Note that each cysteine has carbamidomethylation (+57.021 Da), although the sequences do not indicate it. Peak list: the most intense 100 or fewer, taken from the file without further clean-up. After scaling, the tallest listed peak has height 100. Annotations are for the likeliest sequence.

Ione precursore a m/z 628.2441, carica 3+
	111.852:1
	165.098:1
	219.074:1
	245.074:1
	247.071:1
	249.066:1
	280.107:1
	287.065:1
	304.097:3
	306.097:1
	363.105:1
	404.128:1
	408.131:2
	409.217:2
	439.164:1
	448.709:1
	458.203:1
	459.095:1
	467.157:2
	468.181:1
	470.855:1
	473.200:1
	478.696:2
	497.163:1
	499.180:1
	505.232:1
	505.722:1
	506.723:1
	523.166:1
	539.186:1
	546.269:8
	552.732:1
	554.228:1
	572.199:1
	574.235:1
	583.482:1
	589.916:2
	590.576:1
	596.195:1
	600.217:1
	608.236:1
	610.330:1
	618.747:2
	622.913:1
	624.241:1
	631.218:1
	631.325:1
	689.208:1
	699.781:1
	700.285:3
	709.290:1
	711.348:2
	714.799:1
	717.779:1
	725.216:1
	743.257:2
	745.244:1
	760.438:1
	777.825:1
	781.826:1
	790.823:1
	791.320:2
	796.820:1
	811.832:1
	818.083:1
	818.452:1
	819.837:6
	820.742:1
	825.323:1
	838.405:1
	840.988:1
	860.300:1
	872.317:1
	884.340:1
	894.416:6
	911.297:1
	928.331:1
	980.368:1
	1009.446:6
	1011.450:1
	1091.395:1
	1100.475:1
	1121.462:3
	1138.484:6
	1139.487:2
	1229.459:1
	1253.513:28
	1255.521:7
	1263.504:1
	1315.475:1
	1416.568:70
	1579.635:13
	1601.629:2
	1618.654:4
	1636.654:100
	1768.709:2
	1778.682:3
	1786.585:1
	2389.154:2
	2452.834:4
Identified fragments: y3 = 409.217; y4 = 546.269; y7 = 894.416; y8 = 1009.446; y8++ = 505.232; y9 = 1138.484; y10 = 1253.513; y11 = 1416.568; y12 = 1579.635; y13 = 1636.654; y14++ = 884.340; b2 = 247.071; b3 = 304.097; b4 = 467.157; b6 = 745.244; y9-NH3 = 1121.462; y10-NH3++ = 618.747; y11-H2O++ = 699.781; y11-NH3++ = 700.285; y13-H2O = 1618.654; a4 = 439.164; DE internal = 245.074; GYYD internal = 499.180; YDED internal = 523.166; y9 iso1 = 1139.487
Proposed peptide: DMGYYDEDGQYHSFR (secure, 99%)
Modified residues: none; Chemical formula: C82H107N21O29S; Calculated monoisotopic mass: 1881.7264 Da; Error: -8.5 ppm; Share of listed intensity explained: 75%; Bond coverage: 10 of 14; Organism: Periconia digitata; Residues whose order the peaks leave open: G9-Y11, S13-R15

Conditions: organism=Periconia digitata. The sample: strain: Y3 (CNCM I-4278); material: mycelium. Proteolytic enzyme: trypsin. Acquired on timsTOF Pro.